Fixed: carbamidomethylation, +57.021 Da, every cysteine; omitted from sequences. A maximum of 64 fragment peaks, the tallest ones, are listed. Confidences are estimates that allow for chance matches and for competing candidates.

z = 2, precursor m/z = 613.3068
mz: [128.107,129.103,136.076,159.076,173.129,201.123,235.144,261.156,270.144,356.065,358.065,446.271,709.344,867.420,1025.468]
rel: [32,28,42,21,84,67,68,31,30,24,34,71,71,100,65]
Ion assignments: 261.156 = y2 +NK, 709.344 = y6, 867.420 = y8 +SA, 201.123 = b2 +VT, 129.103 = y1-H2O, 270.144 = b3-H2O, 173.129 = a2, 159.076 = internal SA, 136.076 = imm(Y)
Leading candidate: VTSASAGYDLNK
Confidence: 90%
Other candidates: n/a
PTMs: none; Precursor mass error: +0.3 ppm; Matched intensity: 62%; Bond coverage: 4 of 11; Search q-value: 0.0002; From protein: V-type proton ATPase 16 kDa proteolipid subunit c 2 (vha-2, C0HLB3); Protein positions: 83-94; Taxon: Caenorhabditis elegans; Order not shown by the fragments: V1-T2, S3-A4, S5-A6, G7-L10, N11-K12

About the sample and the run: Species of origin: Caenorhabditis elegans. Conditions of this sample: material: whole animals, neuronal proteins labelled by TurboID; genotype: pkc-1(nj3) loss of function; pan-neuronal TurboID; time: young adult; extract: streptavidin-enriched proteins, total peptides. Enzyme: trypsin. The spectra come from Q Exactive HF, and fragmentation was by HCD.